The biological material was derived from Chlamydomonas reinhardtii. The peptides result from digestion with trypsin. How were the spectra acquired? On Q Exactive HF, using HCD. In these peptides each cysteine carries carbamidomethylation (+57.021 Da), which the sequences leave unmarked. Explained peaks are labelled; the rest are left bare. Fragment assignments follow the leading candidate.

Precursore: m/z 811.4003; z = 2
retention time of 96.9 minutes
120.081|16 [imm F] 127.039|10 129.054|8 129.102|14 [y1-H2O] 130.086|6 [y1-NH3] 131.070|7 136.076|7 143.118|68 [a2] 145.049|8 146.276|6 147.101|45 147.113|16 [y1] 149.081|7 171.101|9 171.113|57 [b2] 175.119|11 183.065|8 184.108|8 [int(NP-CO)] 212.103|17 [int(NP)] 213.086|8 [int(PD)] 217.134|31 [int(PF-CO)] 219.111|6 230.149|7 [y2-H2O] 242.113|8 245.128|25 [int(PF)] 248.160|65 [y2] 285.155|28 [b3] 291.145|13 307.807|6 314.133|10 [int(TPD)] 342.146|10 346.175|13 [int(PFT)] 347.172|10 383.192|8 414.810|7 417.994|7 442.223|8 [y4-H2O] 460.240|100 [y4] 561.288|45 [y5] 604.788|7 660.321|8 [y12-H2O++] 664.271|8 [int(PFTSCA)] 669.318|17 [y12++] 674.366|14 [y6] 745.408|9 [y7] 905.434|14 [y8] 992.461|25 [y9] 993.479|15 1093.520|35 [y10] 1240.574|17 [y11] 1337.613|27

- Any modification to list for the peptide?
  No, none to report.

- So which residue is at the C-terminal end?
  Lysine [K].

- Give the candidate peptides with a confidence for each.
  AVNPFTSCALTPDTK (confident, 99%)

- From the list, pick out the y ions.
  y1, y2, y4, y5, y6, y7, y8, y9, y10, y11 and y12.

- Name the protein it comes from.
  Uncharacterized protein (CHLRE_18g750047v5, A0A2K3CNK7), residues 3739 to 3753 (shared; other genes: 3).

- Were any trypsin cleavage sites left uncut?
  Zero missed sites.

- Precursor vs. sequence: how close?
  Compared with the calculated m/z (811.3982), the error amounts to +2.6 ppm.